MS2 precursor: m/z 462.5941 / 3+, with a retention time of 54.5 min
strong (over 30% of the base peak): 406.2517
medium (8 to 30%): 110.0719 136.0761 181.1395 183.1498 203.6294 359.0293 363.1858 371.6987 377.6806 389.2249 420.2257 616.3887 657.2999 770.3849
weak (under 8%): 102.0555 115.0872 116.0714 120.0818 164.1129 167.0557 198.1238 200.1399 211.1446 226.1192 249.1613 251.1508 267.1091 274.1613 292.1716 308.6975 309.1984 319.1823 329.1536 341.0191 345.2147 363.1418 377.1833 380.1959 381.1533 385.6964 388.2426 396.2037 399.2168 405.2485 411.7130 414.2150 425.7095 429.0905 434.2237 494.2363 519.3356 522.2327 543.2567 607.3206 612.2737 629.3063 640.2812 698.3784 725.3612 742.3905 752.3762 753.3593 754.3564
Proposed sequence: YLHENLPIPQR[+6.0201]
Match probability: 99%
Next best: none
Elemental formula: C57[13C]6H98N18O17
Monoisotopic mass: 1384.7559 Da
Precursor mass error: +3.3 ppm
Share of listed intensity explained: 77%
Cleavages seen: 8 of 10
Species: Homo sapiens
Order taken from the database: Y1-H3
Peak assignments: imm. E = 102.0555; imm. H = 110.0719; imm. Y = 136.0761; y1-NH3 = 164.1129; y1 = 181.1395; int LP-CO = 183.1498; int PQ-CO = 198.1238; y3^2 = 203.6294; int LP = 211.1446; int PQ = 226.1192; a2 = 249.1613; int LH = 251.1508; int HE = 267.1091; y2-NH3 = 292.1716; y5^2 = 308.6975; y2 = 309.1984; b5^2 = 329.1536; int HEN-H2O = 363.1418; b6-NH3^2 = 377.1833; int LHE = 380.1959; int HEN = 381.1533; b6^2 = 385.6964; y3-H2O = 388.2426; y3-NH3 = 389.2249; b3-H2O = 396.2037; y3 = 406.2517; b3 = 414.2150; b7-NH3^2 = 425.7095; b7^2 = 434.2237; int LHEN = 494.2363; y4 = 519.3356; b4 = 543.2567; y5 = 616.3887; a5 = 629.3063; b5 = 657.2999; a6 = 742.3905; b6-H2O = 752.3762; b6-NH3 = 753.3593; b6 = 770.3849

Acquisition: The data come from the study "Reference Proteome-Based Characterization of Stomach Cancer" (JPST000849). The sample analysed here came from Homo sapiens. Sample details: strain: SNU-16; material: cells; health: stomach cancer; fraction: fraction 6. The proteins underwent trypsin digestion. Recorded with HCD fragmentation (instrument: Q Exactive).